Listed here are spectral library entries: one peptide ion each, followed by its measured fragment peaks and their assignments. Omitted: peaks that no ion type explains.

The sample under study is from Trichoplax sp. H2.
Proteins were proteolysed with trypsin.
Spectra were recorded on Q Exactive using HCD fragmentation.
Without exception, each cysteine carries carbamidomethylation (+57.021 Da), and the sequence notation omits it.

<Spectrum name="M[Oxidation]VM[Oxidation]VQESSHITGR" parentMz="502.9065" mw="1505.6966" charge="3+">
<msms>
  <peak mz="72.081" intensity="560" annotation="imm. V"/>
  <peak mz="74.061" intensity="283" annotation="imm. T"/>
  <peak mz="84.045" intensity="89" annotation="imm. E-H2O"/>
  <peak mz="86.097" intensity="1000" annotation="imm. L/I"/>
  <peak mz="101.071" intensity="78" annotation="imm. Q"/>
  <peak mz="102.055" intensity="100" annotation="imm. E"/>
  <peak mz="110.072" intensity="122" annotation="imm. H"/>
  <peak mz="158.092" intensity="50" annotation="y1-NH3"/>
  <peak mz="175.119" intensity="254" annotation="y1"/>
  <peak mz="183.112" intensity="44" annotation="b2-CH4SO"/>
  <peak mz="219.116" intensity="452" annotation="a2"/>
  <peak mz="232.139" intensity="45" annotation="y2"/>
  <peak mz="247.111" intensity="89" annotation="b2"/>
  <peak mz="292.167" intensity="106" annotation="y5++"/>
  <peak mz="333.186" intensity="128" annotation="y3"/>
  <peak mz="446.273" intensity="119" annotation="y4"/>
  <peak mz="498.744" intensity="120" annotation="y9-H2O++"/>
  <peak mz="499.240" intensity="117" annotation="y9-NH3++"/>
  <peak mz="557.279" intensity="43" annotation="y10++"/>
</msms>
</Spectrum>
Match probability: 99%

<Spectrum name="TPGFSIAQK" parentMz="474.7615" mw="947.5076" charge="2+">
<msms>
  <peak mz="70.066" intensity="1000" annotation="imm. P"/>
  <peak mz="74.061" intensity="165" annotation="a1"/>
  <peak mz="84.045" intensity="193" annotation="imm. Q-NH3"/>
  <peak mz="84.081" intensity="345" annotation="imm. K-NH3"/>
  <peak mz="86.097" intensity="808" annotation="imm. L/I"/>
  <peak mz="101.071" intensity="120" annotation="imm. Q"/>
  <peak mz="120.081" intensity="316" annotation="imm. F"/>
  <peak mz="129.102" intensity="419" annotation="y1-H2O"/>
  <peak mz="130.086" intensity="142" annotation="y1-NH3"/>
  <peak mz="147.113" intensity="323" annotation="y1"/>
  <peak mz="155.081" intensity="158" annotation="internal PG"/>
  <peak mz="171.112" intensity="282" annotation="a2"/>
  <peak mz="199.107" intensity="118" annotation="b2"/>
  <peak mz="256.130" intensity="30" annotation="b3"/>
  <peak mz="275.170" intensity="28" annotation="y2"/>
  <peak mz="346.210" intensity="38" annotation="y3"/>
  <peak mz="415.725" intensity="27" annotation="y8-NH3++"/>
  <peak mz="424.237" intensity="326" annotation="y8++"/>
  <peak mz="546.322" intensity="100" annotation="y5"/>
  <peak mz="693.391" intensity="49" annotation="y6"/>
  <peak mz="750.415" intensity="89" annotation="y7"/>
</msms>
</Spectrum>
Match probability: 99%